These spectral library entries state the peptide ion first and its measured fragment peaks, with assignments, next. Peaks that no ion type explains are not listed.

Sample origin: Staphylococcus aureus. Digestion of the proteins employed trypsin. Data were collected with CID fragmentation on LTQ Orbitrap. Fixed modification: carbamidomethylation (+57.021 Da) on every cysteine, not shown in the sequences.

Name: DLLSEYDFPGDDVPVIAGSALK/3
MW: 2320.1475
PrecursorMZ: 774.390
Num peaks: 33
342.203 23 b3+
385.135 29 int. PGDD
418.266 20 y4+
428.268 323 y9++
429.234 14 b4+
475.287 115 y5+
484.204 35 int. PGDDV
540.267 30 b5-H2O+
546.325 67 y6+
558.277 37 b5+
659.409 130 y7+
669.867 163 y14++
721.339 47 b6+
743.401 43 y15++
743.903 51 y15++ isotope
758.477 35 y8+
800.914 24 y16++
801.416 28 y16++ isotope
836.367 56 b7+
855.530 999 y9+
882.446 75 y17++
946.968 18 y18++
947.468 26 y18++ isotope
954.597 12 y10+
965.425 37 b8-H2O+
983.436 191 b8+
990.484 79 y19++
1047.026 16 y20++
1047.528 26 y20++ isotope
1069.626 13 y11+
1367.563 223 b12+
1448.621 24 b13-H2O+
1466.633 226 b13+
Match confidence: very high